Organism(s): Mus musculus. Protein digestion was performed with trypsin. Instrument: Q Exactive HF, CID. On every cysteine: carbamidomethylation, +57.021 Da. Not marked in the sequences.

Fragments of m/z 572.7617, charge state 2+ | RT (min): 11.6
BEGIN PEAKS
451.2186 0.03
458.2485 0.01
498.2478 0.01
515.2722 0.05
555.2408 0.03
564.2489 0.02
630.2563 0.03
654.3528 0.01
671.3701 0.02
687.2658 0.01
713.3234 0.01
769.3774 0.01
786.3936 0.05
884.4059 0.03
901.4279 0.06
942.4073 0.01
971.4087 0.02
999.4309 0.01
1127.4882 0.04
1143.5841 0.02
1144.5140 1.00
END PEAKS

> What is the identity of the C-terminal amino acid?
R = arginine.

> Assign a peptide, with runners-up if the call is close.
GADDDRGPWR
Match probability: 99%
Not ruled out: nothing close

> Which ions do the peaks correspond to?
451.22 [y(7)²⁺]; 458.25 [y(3)]; 498.25 [y(4)-NH3]; 515.27 [y(4)]; 564.25 [precursor-NH3²⁺]; 630.26 [b(6)]; 654.35 [y(5)-NH3]; 671.37 [y(5)]; 687.27 [b(7)]; 769.38 [y(6)-NH3]; 786.39 [y(6)]; 884.41 [y(7)-NH3]; 901.43 [y(7)]; 999.43 [y(8)-NH3]; 1144.51 [precursor]